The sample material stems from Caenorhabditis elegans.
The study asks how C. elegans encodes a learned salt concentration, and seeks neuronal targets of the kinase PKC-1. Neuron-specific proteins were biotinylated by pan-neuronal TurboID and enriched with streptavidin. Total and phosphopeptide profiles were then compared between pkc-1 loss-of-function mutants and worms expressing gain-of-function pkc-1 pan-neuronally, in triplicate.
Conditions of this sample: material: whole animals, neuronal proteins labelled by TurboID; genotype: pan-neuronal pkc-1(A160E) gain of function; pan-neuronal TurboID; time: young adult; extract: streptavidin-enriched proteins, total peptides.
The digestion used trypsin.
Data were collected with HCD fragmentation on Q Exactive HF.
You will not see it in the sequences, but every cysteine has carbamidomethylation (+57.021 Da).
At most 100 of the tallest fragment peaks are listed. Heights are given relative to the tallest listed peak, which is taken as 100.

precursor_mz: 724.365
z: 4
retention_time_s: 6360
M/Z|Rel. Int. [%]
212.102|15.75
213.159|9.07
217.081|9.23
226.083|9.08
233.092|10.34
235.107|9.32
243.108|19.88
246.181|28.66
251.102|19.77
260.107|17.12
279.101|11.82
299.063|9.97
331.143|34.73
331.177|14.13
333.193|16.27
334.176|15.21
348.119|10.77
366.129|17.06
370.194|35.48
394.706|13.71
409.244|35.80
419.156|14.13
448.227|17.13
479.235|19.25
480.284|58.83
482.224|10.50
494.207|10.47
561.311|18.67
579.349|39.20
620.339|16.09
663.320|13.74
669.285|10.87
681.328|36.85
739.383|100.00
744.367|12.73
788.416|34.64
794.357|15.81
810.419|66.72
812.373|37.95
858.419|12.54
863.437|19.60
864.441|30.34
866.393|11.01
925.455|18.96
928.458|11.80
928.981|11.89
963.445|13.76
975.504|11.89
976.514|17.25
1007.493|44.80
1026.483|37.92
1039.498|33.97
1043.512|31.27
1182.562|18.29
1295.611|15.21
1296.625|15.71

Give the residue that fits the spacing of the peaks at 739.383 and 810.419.
Delta = 71.036; match: alanine (A) (residue mass 71.037).

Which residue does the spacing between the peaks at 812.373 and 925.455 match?
The two peaks differ by 113.082; this matches leucine or isoleucine (L/I), residue mass 113.084.

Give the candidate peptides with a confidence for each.
NQVHTTMLNPNVHIIGEDAACVAYVK
Est. probability: 0.99
Runners-up: none

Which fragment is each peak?
212.102  int. NP
226.083  b2-17
235.107  int. AY
243.108  b2
246.181  y2
260.107  int. CV
331.143  int. ACV
334.176  int. VAY
370.194  y6(2+)
409.244  y3
448.227  int. PNVH
479.235  b4
480.284  y4
494.207  int. CVAY
561.311  int. PNVHI
579.349  y5
663.320  b6-18
681.328  b6
739.383  y6
794.357  b7-18
810.419  y7
812.373  b7
925.455  b8
1007.493  b18(2+)
1039.498  b9

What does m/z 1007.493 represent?
m/z 1007.493 is labelled b18(2+), which refers to the first 18 residues (NQVHTTMLNPNVHIIGED), charge 2+.

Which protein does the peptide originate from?
Calcium/calmodulin-dependent protein kinase type II (unc-43, O62305), residues 646 to 671.

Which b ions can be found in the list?
b2, b4, b6, b7, b8, b9 and b18.

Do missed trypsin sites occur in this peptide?
No, none.